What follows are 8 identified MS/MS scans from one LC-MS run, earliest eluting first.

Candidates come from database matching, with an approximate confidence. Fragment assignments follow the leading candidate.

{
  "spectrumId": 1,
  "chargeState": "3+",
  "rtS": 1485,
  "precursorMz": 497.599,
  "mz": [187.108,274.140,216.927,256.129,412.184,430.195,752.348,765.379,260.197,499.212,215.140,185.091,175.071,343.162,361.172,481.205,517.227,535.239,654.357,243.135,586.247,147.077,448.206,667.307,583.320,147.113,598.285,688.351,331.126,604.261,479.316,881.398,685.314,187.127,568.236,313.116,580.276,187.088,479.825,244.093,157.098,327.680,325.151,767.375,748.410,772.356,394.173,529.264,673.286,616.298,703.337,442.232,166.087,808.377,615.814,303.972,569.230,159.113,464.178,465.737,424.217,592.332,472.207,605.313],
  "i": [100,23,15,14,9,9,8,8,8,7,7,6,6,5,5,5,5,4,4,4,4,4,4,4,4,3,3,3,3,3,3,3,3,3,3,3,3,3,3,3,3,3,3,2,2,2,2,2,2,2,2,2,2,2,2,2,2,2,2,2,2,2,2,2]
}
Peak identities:
- y1 +K, 147.113
- y2 +I, 260.197
- y6, 592.332
- b5, 583.320
- b6 +A, 654.357
- b6^2, 327.680
- b11^2, 529.264
- b13^2 +SS, 616.298
Top candidate: TRPVEAASSSASSIK
Certainty: good, 90%
Other contenders: none found
Molecular formula: C61H107N19O24
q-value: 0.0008
Taxon: Danio rerio

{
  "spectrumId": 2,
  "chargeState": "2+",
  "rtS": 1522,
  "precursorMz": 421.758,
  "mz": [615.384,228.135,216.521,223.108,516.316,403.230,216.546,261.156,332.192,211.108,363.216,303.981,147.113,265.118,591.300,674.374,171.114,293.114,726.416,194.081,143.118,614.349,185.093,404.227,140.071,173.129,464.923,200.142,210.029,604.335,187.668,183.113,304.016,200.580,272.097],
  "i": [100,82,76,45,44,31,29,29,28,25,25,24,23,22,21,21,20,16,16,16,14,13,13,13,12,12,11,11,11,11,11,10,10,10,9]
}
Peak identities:
- y1 +K, 147.113
- y2 +N, 261.156
- y3 +A, 332.192
- y4 +A, 403.230
- y5 +I, 516.316
- y6 +V, 615.384
- b2 +VQ, 228.135
- y7-17, 726.416
- b2-17, 211.108
- a2, 200.142
Top candidate: VQVIAANK
Certainty: firm, 99%
Other contenders: none found
Molecular formula: C37H67N11O11
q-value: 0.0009
Taxon: Danio rerio

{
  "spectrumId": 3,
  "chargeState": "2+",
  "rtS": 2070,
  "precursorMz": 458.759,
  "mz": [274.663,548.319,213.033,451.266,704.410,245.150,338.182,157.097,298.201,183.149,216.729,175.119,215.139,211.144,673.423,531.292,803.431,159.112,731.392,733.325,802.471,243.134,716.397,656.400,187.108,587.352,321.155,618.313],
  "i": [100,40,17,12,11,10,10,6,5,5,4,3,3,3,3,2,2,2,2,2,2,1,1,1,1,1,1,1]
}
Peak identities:
- y1 +R, 175.119
- y5, 587.352
- y6 +E, 716.397
- y7 +S, 803.431
Top candidate: LSEEIVAR
Certainty: good, 90%
Other contenders: none found
Molecular formula: C39H69N11O14
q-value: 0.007
Taxon: Danio rerio

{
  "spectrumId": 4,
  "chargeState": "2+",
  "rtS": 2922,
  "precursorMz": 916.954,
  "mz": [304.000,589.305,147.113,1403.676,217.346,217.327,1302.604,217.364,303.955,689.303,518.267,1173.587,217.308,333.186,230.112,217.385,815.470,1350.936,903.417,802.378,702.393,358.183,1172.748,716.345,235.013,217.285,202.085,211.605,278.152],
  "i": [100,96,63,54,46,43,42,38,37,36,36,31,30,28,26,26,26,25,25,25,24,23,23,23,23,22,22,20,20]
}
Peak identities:
- y3 +SAR, 333.186
- y5 +GQ, 518.267
- y6 +A, 589.305
- y7 +I, 702.393
- y8 +L, 815.470
- y11 +DDQ, 1173.587
- y12 +E, 1302.604
- y13 +T, 1403.676
Top candidate: TSIQTEDDQLIAGQSAR
Certainty: firm, 99%
Other contenders: none found
Molecular formula: C74H125N23O31
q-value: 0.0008
Taxon: Danio rerio

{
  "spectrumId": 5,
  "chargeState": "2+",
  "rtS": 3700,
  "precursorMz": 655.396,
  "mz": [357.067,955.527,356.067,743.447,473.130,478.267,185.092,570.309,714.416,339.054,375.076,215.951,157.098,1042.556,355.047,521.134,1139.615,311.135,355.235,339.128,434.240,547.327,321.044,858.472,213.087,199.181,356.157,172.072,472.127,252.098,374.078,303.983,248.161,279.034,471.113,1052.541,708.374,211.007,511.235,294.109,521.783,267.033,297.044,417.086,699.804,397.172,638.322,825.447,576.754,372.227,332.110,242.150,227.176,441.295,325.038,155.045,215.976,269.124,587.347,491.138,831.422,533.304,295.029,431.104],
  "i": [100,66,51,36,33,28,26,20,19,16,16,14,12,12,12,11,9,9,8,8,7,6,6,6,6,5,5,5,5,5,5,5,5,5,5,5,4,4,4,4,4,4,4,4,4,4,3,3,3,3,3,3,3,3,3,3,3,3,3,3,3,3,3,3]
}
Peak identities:
- y7, 714.416
- b2 +LL, 227.176
- b3 +Q, 355.235
- y8-17, 825.447
- y10-18^2, 533.304
- a2, 199.181
Top candidate: LLQLQPSVVQGK
Certainty: good, 90%
Other contenders: none found
Molecular formula: C59H104N16O17
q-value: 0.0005
Taxon: Danio rerio

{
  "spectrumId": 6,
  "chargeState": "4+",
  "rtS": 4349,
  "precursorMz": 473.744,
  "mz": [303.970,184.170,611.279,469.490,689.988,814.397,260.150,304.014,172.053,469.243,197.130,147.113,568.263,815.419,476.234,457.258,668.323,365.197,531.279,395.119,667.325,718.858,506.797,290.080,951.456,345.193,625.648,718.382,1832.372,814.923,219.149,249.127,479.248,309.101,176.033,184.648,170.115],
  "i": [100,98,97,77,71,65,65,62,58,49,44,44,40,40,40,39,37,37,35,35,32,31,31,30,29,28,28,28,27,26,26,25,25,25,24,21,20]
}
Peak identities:
- y1 +K, 147.113
- y4 +EYE, 568.263
- y5 +V, 667.325
- y6 +F, 814.397
- y7 +H, 951.456
- y7^2, 476.234
- b5-17, 611.279
- b9-17^2, 531.279
- b12-17^2, 718.858
- prec-18^4, 469.243
- prec-17^4, 469.490
Top candidate: QLDRDVLTHFVEYEK
Certainty: good, 90%
Other contenders: none found
Molecular formula: C85H130N22O27
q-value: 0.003
Taxon: Danio rerio

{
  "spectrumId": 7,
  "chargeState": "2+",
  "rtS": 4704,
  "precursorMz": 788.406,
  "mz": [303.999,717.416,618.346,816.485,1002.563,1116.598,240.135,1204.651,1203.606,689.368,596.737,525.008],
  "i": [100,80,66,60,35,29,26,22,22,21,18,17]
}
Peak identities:
- y6, 618.346
- y7 +V, 717.416
- y8 +V, 816.485
- y9 +W, 1002.563
- y10 +N, 1116.598
- b3-18, 240.135
Top candidate: GSLDSNWVVGATLEK
Certainty: good, 90%
Other contenders: none found
Molecular formula: C69H110N18O24
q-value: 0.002
Taxon: Danio rerio

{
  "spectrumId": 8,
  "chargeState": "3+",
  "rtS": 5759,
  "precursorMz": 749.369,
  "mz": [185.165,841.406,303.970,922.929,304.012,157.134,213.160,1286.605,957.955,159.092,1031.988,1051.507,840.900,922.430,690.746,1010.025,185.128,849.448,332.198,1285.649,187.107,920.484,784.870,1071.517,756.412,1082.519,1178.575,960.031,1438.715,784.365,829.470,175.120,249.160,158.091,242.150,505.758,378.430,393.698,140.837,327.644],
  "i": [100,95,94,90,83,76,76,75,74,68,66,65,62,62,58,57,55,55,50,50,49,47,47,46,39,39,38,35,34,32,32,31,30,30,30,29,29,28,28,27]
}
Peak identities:
- y9, 1082.519
- y13^2, 784.365
- y14^2 +L, 840.900
- y15^2 +Y, 922.430
- y16^2 +A, 957.955
- b2 +LA, 185.128
- b3 +F, 332.198
- y2-17, 187.107
- a2, 157.134
- y13^2 13C, 784.870
- y14^2 13C, 841.406
- y15^2 13C, 922.929
Top candidate: LAFAYLEDLQAEFHEQHGK
Certainty: good, 90%
Other contenders: none found
Molecular formula: C103H148N26O31
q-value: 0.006
Taxon: Danio rerio

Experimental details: Biological source: Danio rerio. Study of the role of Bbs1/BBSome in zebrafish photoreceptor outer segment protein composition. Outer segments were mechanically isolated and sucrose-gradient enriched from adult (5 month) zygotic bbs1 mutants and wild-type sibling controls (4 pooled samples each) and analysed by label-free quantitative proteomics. Conditions of this sample: material: photoreceptor outer segments (retina); genotype: bbs1 knockout; time: adult, 5 months; extract: sucrose gradient enriched outer segments. Proteins were proteolysed with trypsin. Fragment spectra were generated by HCD and measured on Q Exactive HF.